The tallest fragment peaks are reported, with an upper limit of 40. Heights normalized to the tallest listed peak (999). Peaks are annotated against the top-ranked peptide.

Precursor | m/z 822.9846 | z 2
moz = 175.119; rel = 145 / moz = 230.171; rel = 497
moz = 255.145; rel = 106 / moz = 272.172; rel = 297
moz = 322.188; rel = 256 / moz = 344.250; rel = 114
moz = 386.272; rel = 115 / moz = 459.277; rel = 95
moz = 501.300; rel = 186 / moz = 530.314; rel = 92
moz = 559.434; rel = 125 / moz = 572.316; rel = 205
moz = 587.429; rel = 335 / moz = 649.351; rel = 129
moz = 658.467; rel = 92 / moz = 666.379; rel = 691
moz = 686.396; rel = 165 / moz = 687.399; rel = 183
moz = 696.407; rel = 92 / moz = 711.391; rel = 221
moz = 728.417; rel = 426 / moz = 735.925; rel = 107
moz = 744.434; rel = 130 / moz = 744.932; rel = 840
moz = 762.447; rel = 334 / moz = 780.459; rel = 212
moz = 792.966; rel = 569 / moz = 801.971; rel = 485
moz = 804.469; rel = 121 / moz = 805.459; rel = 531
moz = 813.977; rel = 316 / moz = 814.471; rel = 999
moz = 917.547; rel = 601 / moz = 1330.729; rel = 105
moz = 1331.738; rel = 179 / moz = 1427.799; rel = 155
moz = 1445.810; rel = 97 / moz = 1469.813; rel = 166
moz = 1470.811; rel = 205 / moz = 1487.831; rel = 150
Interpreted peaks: y1+ = 175.12; y2+ = 272.17; y7+ = 728.42; b1+ = 587.43; b2+ = 658.47; b5+ = 917.55; b7++ = 530.31; b10++ = 687.40; b11++ = 735.93; y2-NH3+ = 255.15; y7-NH3+ = 711.39; a1+ = 559.43; p-H2O++ = 813.98; p-NH3++ = 814.47; cleaved tag = 230.17
What it could be:
* (tmt)-K(tmt)AGSDAAASRPR, 0.99
Molecular formula: C63[13C]8H123N21[15N]2O21 | Calculated mass: 1643.9473 Da | Bonds covered: 6 of 11 | Protein match: Large ribosomal subunit protein eL6 (Rpl6, P47911) | Position in protein: 18-29 | Organism: Mus musculus | Order not fixed by the main ion series: G3-D5, A8-R10

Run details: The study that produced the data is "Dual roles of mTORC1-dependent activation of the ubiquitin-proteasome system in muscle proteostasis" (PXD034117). This sample is of Mus musculus origin. The sample: material: skeletal muscle. Proteolysis was carried out with trypsin. Instrument = Q Exactive HF.